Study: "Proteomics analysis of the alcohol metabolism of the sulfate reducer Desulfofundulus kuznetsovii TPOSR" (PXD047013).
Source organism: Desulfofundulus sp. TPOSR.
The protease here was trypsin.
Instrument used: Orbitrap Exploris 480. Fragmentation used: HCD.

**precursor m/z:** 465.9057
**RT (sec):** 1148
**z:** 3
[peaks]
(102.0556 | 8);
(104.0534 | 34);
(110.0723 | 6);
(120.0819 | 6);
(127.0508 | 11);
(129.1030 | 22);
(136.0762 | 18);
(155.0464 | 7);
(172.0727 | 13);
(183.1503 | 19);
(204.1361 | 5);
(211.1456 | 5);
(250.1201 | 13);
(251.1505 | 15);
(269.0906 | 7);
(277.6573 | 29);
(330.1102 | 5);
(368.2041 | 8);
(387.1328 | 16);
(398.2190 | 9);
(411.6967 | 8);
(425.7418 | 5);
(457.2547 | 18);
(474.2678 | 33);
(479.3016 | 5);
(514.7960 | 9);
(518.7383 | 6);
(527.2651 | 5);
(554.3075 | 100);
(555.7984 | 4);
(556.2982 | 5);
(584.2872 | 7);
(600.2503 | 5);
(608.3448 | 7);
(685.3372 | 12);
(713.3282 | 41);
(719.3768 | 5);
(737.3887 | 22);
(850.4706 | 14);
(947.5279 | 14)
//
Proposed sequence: GNNYPIEEFKGK, almost certain, 99%
Elemental formula: C63H94N16O20; Matched intensity: 34%; Backbone bonds with an ion: 8 of 11; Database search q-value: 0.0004; Measured neutral mass: 1394.695 Da; Termini: one end was not made by the enzyme
Matched peaks: [(204.1361, "y2"), (479.3016, "y4"), (608.3448, "y5"), (737.3887, "y6"), (850.4706, "y7"), (425.7418, "y7^2"), (947.5279, "y8"), (474.2678, "y8^2"), (555.7984, "y9^2"), (172.0727, "b2"), (129.1030, "y1-H2O"), (719.3768, "y6-H2O"), (155.0464, "b2-NH3"), (269.0906, "b3-NH3"), (102.0556, "imm(E)"), (120.0819, "imm(F)"), (136.0762, "imm(Y)"), (556.2982, "y9^2 13C")]